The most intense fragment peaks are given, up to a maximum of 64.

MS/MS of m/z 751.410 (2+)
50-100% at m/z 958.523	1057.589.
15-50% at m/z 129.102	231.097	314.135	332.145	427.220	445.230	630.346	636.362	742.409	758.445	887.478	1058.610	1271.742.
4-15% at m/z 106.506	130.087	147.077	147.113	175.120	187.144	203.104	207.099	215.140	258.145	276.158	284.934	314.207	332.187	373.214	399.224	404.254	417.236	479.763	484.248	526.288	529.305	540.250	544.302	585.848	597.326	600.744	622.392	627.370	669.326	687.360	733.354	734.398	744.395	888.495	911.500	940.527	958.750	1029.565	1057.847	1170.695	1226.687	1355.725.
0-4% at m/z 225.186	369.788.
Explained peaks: {"y1": 147.113, "y2": 276.158, "y3": 404.254, "y5": 630.346, "y6": 758.445, "y7": 887.478, "y8": 958.523, "y8^2": 479.763, "y9": 1057.589, "y9^2": 529.305, "y10": 1170.695, "y10^2": 585.848, "y11": 1271.742, "y11^2": 636.362, "b2": 231.097, "b3": 332.145, "b4": 445.230, "b5": 544.302, "b11": 1226.687, "b12": 1355.725, "y1-H2O": 129.102, "y1-NH3": 130.087, "y2-H2O": 258.145, "y8-H2O": 940.527, "y11-H2O^2": 627.370, "b3-H2O": 314.135, "b4-H2O": 427.220, "b5-H2O": 526.288, "b6-H2O": 597.326, "a2": 203.104, "a4": 417.236, "p-H2O^2": 742.409, "int. TL-CO": 187.144, "int. TL": 215.140, "int. TLV": 314.207}
Match: TETLVAEKPEKEK (prob. 0.99)
Monoisotopic mass: 1500.8035 Da | Matched intensity: 81% | Cleavages seen: 10 of 12 | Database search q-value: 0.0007 | Precursor neutral mass: 1500.805 Da | Stretches of unproven order: T1-E2, P9-E10

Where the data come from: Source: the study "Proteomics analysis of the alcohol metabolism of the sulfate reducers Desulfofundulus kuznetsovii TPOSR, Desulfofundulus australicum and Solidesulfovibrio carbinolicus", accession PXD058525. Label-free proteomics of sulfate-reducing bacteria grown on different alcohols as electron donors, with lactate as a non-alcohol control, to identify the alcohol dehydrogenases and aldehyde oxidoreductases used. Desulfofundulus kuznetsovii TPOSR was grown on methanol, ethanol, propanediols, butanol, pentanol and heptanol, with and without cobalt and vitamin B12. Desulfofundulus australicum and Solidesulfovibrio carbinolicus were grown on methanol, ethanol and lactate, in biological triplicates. Sample conditions: organism: Desulfofundulus kuznetsovii; strain: TPOSR; material: cells; genotype: wild type; treatment: electron donor: butanol; dose: 5 mM; medium: sulfate basal medium with cobalt and vitamin B12; time: mid-exponential phase; setting: 55 °C. Protease used: trypsin. The measurements used Orbitrap Exploris 480 as the mass spectrometer and HCD for fragmentation.